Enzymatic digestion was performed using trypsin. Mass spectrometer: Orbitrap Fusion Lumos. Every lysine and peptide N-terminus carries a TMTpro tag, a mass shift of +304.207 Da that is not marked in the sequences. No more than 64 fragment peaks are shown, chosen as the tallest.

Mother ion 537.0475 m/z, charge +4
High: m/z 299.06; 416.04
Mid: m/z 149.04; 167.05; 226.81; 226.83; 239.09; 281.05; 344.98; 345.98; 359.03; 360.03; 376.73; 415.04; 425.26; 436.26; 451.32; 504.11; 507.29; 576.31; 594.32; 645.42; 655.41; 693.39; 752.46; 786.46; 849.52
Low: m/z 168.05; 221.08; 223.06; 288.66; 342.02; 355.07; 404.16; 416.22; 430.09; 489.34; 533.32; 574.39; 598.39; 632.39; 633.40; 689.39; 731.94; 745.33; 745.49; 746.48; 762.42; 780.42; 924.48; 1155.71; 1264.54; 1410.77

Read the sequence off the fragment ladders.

Precursor m/z 537.0475 at 4+ works out to 2144.161 Da neutral mass.

y ladder, read from the C-terminal end, beginning with water plus a proton (19.018):
y1 451.32: +432.30 = K(+304.21)
y2 598.39: +147.07 = F
y3 655.41: +57.02 = G
y4 752.46: +97.05 = P
y5 849.52: +97.06 = P
From the last y ion to the intact peptide (MH+): 1295.65 = an open gap

b series read N-terminus first; origin at a proton (1.007):
b1 436.26: +435.25 = M with the terminal +304.21
b2 507.29: +71.03 = A
b3 594.32: +87.03 = S
b4 693.39: +99.07 = V
b5 780.42: +87.03 = S
b7 924.48: +144.06 = a mass that would fit G + S

From b 924.48, y 849.52 and the neutral mass: 372.18 = a mass that would fit W + W

The steps fix MASVS[144.06 Da][372.18 Da]PPGFK, where a mass stands for residues that they leave open.

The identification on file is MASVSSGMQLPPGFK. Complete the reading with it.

Gap 144.06 -> SG (144.053)
Gap 372.18 -> MQL (372.183)
Its calculated mass is 2144.162 Da, and the precursor gives 2144.161.

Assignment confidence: almost certain
Fragment annotation: 451.32 = y1, 598.39 = y2, 655.41 = y3, 752.46 = y4, 376.73 = y4^2+, 849.52 = y5, 425.26 = y5^2+, 436.26 = b1, 507.29 = b2, 594.32 = b3, 693.39 = b4, 780.42 = b5, 924.48 = b7, 576.31 = b3-H2O, 762.42 = b5-H2O, 404.16 = int(SGMQ)